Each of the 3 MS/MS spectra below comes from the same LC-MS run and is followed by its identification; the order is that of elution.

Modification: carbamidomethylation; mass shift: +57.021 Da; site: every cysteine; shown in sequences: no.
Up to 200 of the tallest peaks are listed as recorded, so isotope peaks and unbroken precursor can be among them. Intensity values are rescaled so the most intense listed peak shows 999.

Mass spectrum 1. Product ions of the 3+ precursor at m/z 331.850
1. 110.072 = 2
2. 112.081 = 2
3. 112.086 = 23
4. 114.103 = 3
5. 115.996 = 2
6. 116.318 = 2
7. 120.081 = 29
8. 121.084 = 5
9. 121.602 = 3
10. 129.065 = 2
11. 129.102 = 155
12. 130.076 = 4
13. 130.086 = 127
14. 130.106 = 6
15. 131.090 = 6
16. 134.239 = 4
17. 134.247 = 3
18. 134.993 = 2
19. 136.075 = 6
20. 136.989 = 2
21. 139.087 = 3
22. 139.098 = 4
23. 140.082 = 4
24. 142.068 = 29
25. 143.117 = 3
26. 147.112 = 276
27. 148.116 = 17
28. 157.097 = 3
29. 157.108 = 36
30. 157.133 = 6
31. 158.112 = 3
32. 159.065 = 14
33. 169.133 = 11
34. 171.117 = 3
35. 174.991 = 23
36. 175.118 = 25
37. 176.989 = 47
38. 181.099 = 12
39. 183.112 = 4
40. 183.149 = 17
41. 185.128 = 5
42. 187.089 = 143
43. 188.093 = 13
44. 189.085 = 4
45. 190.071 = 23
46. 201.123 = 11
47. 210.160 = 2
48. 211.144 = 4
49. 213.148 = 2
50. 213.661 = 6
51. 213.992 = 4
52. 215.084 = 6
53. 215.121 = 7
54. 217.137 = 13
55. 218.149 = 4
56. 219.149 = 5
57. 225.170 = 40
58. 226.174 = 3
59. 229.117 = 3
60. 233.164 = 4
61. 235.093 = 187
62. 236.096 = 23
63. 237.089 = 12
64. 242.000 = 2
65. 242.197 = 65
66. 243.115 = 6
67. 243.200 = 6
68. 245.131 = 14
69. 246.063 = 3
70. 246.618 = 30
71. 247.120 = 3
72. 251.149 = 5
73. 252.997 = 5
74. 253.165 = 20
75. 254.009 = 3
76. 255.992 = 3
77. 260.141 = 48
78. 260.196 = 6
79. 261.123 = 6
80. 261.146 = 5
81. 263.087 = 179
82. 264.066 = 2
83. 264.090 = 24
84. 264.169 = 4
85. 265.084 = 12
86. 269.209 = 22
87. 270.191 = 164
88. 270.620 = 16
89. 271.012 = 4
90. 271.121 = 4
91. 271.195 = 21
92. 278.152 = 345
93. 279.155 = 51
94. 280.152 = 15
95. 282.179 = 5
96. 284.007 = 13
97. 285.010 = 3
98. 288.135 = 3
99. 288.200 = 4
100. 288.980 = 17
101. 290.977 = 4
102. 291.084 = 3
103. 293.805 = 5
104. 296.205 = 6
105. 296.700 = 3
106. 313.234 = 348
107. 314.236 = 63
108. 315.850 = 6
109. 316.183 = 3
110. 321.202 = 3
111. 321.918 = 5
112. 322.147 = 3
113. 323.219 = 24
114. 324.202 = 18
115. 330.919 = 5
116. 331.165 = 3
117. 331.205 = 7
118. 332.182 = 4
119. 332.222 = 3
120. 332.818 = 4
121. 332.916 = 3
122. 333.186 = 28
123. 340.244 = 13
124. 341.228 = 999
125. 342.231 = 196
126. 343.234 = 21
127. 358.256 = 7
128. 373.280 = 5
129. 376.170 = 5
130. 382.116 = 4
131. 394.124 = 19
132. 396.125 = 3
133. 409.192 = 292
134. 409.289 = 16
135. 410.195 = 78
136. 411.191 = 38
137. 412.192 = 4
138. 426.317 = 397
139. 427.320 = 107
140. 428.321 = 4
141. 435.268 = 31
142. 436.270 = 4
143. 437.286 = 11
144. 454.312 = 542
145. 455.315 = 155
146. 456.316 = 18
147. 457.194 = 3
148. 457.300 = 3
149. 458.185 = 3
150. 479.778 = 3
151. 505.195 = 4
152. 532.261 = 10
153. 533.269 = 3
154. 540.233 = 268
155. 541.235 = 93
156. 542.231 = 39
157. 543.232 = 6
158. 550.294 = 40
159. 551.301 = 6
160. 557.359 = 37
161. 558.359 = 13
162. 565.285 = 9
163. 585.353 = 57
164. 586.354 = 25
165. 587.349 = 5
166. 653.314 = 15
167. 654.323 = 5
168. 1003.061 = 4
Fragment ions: 147.112: y1, 278.152: y2, 409.192: y3, 540.233: y4, 270.620: y4(2+), 653.314: y5, 270.191: b2, 341.228: b3, 171.117: b3(2+), 454.312: b4, 585.353: b5, 129.102: y1-H2O, 130.086: y1-NH3, 260.141: y2-H2O, 261.123: y2-NH3, 253.165: b2-NH3, 323.219: b3-H2O, 324.202: b3-NH3, 437.286: b4-NH3, 219.149: b4-NH3(2+), 242.197: a2, 313.234: a3, 426.317: a4, 557.359: a5, 157.133: int LA-CO, 185.128: int LA, 217.137: int IM-CO, 235.093: int MM-CO, 245.131: int IM, 263.087: int MM, 376.170: int IMM, 394.124: int MMM, 112.086: immonium R-NH3, 130.106: y1-H2O 13C, 131.090: y1-NH3 13C, 148.116: y1 13C, 236.096: int MM-CO 13C, 243.200: a2 13C, 261.146: y2-H2O 13C, 264.090: int MM 13C, 271.121: y4(2+) 13C, 279.155: y2 13C, 314.236: a3 13C, 342.231: b3 13C, 343.234: b3 13C2, 410.195: y3 13C, 427.320: a4 13C, 428.321: a4 13C2, 455.315: b4 13C, 456.316: b4 13C2, 541.235: y4 13C, 558.359: a5 13C, 586.354: b5 13C, 654.323: y5 13C
Assignment: RLAIMMMK 99%

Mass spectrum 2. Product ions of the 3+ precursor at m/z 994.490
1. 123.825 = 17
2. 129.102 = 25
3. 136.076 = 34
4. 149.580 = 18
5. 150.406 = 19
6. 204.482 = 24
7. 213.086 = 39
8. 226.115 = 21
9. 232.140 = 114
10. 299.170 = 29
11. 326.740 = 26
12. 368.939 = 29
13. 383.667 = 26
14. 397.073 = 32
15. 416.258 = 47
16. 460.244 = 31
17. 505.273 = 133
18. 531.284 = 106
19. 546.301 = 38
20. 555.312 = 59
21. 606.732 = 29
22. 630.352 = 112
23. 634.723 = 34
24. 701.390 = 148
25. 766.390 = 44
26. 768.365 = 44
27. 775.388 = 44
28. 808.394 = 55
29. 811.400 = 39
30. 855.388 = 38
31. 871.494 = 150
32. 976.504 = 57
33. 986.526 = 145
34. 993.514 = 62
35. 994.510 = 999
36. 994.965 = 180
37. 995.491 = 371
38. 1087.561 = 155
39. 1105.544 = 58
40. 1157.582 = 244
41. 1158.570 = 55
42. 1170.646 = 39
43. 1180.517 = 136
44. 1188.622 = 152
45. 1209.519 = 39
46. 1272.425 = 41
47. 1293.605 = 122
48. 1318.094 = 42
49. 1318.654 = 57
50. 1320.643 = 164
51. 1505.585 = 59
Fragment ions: 232.140: y2, 416.258: y4, 531.284: y5, 630.352: y6, 701.390: y7, 871.494: y9, 986.526: y10, 1087.561: y11, 1188.622: y12, 299.170: b3, 1180.517: b11, 1293.605: b12
Assignment: ANLDGSQHEDIITTGLQTTDGLAVDAIGR 90%

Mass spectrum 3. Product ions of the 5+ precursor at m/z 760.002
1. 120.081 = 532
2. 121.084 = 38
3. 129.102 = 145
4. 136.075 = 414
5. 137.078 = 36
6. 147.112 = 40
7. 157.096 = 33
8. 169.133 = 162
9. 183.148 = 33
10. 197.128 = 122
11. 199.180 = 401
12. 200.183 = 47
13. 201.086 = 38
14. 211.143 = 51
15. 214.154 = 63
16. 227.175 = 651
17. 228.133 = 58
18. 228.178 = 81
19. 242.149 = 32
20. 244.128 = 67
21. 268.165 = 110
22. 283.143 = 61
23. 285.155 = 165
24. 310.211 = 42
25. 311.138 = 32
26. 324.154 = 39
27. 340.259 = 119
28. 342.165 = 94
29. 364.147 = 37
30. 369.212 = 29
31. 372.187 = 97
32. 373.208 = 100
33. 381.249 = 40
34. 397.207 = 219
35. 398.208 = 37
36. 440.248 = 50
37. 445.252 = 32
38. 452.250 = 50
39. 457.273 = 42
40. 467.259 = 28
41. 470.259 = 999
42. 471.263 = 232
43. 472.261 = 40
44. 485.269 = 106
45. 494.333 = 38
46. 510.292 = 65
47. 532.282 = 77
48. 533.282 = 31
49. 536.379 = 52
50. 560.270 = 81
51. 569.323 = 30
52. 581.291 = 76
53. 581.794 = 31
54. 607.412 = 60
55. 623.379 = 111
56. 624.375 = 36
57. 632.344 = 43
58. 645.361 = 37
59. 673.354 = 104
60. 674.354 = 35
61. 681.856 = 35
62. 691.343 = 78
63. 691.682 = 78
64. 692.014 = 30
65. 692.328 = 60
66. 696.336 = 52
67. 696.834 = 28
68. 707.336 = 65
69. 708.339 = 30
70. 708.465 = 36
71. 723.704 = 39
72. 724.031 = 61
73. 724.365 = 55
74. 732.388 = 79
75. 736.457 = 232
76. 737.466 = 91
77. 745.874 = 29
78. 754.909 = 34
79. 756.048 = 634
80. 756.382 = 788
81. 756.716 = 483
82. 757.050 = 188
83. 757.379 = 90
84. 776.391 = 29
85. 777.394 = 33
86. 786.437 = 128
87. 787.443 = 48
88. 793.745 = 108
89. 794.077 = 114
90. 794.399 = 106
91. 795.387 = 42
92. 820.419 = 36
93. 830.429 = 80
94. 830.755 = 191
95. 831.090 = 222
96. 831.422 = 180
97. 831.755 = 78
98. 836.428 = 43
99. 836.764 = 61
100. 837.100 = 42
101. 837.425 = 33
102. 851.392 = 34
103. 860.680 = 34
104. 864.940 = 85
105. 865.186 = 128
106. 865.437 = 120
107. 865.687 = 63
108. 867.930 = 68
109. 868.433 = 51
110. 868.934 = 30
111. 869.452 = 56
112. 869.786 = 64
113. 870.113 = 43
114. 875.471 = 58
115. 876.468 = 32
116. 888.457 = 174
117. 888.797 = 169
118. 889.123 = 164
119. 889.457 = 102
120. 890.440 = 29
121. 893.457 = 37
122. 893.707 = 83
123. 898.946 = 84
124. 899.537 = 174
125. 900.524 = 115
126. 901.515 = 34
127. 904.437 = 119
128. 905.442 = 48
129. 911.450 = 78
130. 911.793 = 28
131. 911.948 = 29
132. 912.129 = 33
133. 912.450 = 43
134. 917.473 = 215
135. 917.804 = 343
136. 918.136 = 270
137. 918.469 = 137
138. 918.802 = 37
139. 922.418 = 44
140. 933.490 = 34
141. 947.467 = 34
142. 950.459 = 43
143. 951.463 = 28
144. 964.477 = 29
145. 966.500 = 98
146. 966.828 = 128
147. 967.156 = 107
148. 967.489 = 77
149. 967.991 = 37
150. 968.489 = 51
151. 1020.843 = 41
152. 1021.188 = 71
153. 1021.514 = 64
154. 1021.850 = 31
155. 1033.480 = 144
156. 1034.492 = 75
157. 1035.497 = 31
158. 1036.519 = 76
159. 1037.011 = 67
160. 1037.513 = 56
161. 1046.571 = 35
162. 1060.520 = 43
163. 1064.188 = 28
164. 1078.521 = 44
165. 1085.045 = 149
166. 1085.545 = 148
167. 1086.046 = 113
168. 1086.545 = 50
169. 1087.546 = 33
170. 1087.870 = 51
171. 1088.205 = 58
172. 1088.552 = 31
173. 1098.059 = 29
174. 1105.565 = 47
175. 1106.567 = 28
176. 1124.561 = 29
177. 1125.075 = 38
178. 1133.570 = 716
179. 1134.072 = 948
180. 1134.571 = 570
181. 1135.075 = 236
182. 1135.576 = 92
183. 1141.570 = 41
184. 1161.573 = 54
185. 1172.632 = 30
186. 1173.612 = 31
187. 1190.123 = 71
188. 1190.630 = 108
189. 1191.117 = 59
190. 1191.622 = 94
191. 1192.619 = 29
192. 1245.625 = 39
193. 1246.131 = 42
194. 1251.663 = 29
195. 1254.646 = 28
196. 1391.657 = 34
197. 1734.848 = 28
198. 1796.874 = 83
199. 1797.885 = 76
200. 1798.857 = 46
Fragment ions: 147.112: y1, 373.208: y3, 470.259: y4, 569.323: y5, 732.388: y6, 904.437: y8, 1033.480: y9, 1161.573: y10, 581.291: y10(2+), 1391.657: y12, 696.336: y12(2+), 745.874: y13(2+), 1734.848: y15, 867.930: y15(2+), 911.450: y16(2+), 1036.519: y18(2+), 691.343: y18(3+), 1085.045: y19(2+), 723.704: y19(3+), 1133.570: y20(2+), 756.048: y20(3+), 1190.123: y21(2+), 793.745: y21(3+), 836.428: y22(3+), 869.452: y23(3+), 888.457: y24(3+), 917.473: y25(3+), 966.500: y26(3+), 1020.843: y27(3+), 227.175: b2, 340.259: b3, 536.379: b5, 607.412: b6, 736.457: b7, 129.102: y1-H2O, 452.250: y4-H2O, 1124.561: y20-H2O(2+), 1245.625: y22-NH3(2+), 1172.632: b11-H2O, 199.180: a2, 708.465: a7, 157.096: int GV, 169.133: int PV-CO, 183.148: int LP-CO, 197.128: int PV, 201.086: int AE, 211.143: int LP, 214.154: int QL-CO, 228.133: int VQ, 242.149: int QL, 244.128: int SGV, 268.165: int PVA, 283.143: int YF-CO, 285.155: int GVQ, 310.211: int LPV, 311.138: int YF, 324.154: int PPE, 364.147: int AEY, 372.187: int SGVQ, 381.249: int LPVA, 397.207: int PVAE, 445.252: int LPPH, 532.282: int PPHLS, 560.270: int PVAEY, 707.336: int PVAEYF, 120.081: immonium F, 136.075: immonium Y, 121.084: immonium F 13C, 137.078: immonium Y 13C, 200.183: a2 13C, 228.178: b2 13C, 398.208: int PVAE 13C, 471.263: y4 13C, 533.282: int PPHLS 13C, 581.794: y10(2+) 13C, 691.682: y18(3+) 13C, 692.014: y18(3+) 13C2, 696.834: y12(2+) 13C, 708.339: int PVAEYF 13C, 737.466: b7 13C, 756.382: y20(3+) 13C, 756.716: y20(3+) 13C2, 757.050: y20(3+) 13C3, 794.077: y21(3+) 13C, 836.764: y22(3+) 13C, 837.100: y22(3+) 13C2, 868.433: y15(2+) 13C, 868.934: y15(2+) 13C2, 869.786: y23(3+) 13C, 888.797: y24(3+) 13C, 905.442: y8 13C, 911.948: y16(2+) 13C, 912.450: y16(2+) 13C2, 917.804: y25(3+) 13C, 918.136: y25(3+) 13C2, 918.469: y25(3+) 13C3, 966.828: y26(3+) 13C, 967.156: y26(3+) 13C2, 967.489: y26(3+) 13C3, 1037.011: y18(2+) 13C, 1037.513: y18(2+) 13C2, 1085.545: y19(2+) 13C, 1086.046: y19(2+) 13C2, 1086.545: y19(2+) 13C3, 1134.072: y20(2+) 13C, 1134.571: y20(2+) 13C2, 1135.075: y20(2+) 13C3, 1190.630: y21(2+) 13C, 1246.131: y22-NH3(2+) 13C
Assignment: LLLPVAEYFSGVQLPPHLSPFVTEKEGDYVPPEK 99%

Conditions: The sample was taken from Homo sapiens. Digested with trypsin. MS2 fragmentation method: HCD.